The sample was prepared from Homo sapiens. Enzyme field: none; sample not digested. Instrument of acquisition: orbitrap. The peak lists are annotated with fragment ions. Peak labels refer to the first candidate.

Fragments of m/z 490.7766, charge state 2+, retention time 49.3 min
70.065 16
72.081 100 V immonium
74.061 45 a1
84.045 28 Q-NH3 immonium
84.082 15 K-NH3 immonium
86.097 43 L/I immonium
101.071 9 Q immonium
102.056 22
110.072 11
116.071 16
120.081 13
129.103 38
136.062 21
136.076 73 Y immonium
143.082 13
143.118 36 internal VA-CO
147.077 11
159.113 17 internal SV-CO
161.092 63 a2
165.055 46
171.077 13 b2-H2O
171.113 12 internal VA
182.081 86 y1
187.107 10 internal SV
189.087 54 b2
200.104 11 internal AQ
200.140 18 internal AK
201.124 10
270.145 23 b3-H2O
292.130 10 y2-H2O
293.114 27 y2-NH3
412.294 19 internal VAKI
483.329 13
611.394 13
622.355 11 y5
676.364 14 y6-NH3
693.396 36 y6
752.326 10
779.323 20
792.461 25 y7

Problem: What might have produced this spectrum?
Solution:
1. TSVAKIAQY: 99%

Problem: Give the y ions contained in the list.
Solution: y1, y5, y6 and y7.